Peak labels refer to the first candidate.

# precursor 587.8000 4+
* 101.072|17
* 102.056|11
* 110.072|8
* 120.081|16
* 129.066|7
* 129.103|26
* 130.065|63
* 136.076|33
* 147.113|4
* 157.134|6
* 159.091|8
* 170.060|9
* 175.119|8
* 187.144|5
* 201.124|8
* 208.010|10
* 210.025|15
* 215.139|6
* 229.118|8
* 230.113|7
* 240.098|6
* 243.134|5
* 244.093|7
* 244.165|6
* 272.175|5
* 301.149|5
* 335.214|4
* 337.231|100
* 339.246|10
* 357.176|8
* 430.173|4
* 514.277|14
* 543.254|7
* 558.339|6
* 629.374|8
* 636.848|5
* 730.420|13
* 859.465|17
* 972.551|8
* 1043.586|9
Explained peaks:
147.113  y1+ +K
244.165  y2+ +P
558.339  y5+ +GRT
629.374  y6+ +A
730.420  y7+ +T
859.465  y8+ +E
972.551  y9+ +I
1043.586  y10+ +A
636.848  y12++ +TQ
229.118  b2+ +ID
357.176  b3+ +Q
543.254  b4+ +W
129.103  y1-H2O+
201.124  a2+
230.113  int TAG
301.149  int TQA
430.173  int DQW
101.072  Imm-Q
102.056  Imm-E
136.076  Imm-Y
159.091  Imm-W
Proposed sequence: IDQWLEQYTQAIETAGRTPK
Confidence in the match: 99%
PTMs: none
Elemental formula: C104H162N28O34
Calculated monoisotopic mass: 2347.1808 Da
Precursor mass error: -4.2 ppm
Share of listed intensity explained: 42%
Bond coverage: 12 of 19
Organism: Homo sapiens
Observed mass: 2347.171 Da
Order taken from the database: I1-D2, L5-Y8, T9-Q10, G16-T18

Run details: Sample species: Homo sapiens. Proteins were cut into peptides with trypsin. Peptide fragmentation: HCD.